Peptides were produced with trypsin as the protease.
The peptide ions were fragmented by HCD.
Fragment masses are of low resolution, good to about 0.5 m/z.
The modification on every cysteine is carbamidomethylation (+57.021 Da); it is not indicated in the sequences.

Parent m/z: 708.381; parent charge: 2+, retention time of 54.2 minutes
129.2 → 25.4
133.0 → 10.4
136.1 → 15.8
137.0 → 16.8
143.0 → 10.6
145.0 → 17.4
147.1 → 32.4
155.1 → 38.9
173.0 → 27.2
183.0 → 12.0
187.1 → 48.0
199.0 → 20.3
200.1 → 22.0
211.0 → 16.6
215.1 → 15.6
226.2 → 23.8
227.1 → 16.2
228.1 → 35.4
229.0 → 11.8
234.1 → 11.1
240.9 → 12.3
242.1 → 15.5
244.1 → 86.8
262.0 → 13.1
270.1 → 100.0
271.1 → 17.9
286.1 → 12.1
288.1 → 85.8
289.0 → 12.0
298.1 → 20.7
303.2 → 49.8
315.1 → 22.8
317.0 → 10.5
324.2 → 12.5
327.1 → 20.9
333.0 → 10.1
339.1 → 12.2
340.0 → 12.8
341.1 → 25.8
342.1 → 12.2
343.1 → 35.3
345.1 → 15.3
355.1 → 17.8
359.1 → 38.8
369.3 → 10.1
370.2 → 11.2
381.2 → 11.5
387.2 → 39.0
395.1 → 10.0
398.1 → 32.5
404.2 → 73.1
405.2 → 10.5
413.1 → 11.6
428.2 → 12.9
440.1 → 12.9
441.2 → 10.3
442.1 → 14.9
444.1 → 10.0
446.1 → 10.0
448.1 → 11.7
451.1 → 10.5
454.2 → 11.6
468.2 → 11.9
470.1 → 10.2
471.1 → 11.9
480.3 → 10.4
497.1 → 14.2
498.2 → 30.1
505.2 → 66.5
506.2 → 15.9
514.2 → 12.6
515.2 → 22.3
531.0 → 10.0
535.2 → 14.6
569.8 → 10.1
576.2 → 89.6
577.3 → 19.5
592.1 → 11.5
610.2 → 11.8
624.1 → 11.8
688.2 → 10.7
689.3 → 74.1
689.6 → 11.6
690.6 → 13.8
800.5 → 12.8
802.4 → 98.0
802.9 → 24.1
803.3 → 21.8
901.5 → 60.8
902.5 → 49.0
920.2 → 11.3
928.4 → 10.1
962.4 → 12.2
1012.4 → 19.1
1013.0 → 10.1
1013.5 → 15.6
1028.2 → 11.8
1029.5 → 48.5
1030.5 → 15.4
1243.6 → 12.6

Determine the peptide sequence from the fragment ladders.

The uncharged mass of the precursor at m/z 708.381 (2+) is 1414.747 Da.

For the y series, read from the C-terminus and start from water plus a proton (19.018):
y1 147.1: +128.1 = K/Q
y2 244.1: +97.0 = P
y3 404.2: +160.1 = C(+57.02)
y4 505.2: +101.0 = T
y5 576.2: +71.0 = A
y6 689.3: +113.1 = L/I
y7 802.4: +113.1 = L/I
y8 901.5: +99.1 = V
y9 1029.5: +128.0 = K/Q
y11 1243.6: +214.1 = a mass that would fit D + V, or L/I + T
From the last y ion to the intact peptide (MH+): 172.2 = a mass that would fit A + T, or D + G

b ions, from the N-terminus, starting at a proton (1.007):
b2 173.0: +172.0 = a mass that would fit A + T, or D + G
b3 288.1: +115.1 = D
b4 387.2: +99.1 = V
b5 515.2: +128.0 = K/Q

That gives [172.0]DV(K/Q)VLLATCP(K/Q); these steps do not settle the rest. L = Leu or Ile.

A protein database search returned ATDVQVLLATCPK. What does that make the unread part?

AT accounts for the 172.0 gap (calc. 172.085).
Whole peptide: calculated 1414.749 Da, measured 1414.747.

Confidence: firm
Fragment assignments:
145.0,a2
147.1,y1
155.1,b2-H2O
173.0,b2
244.1,y2
270.1,b3-H2O
288.1,b3
345.1,y6²⁺
359.1,a4
387.2,b4
404.2,y3
405.2,y3+i
498.2,b5-NH3
505.2,y4
506.2,y4+i
515.2,b5
576.2,y5
577.3,y5+i
689.3,y6
802.4,y7
901.5,y8
1029.5,y9
1030.5,y9+i
1243.6,y11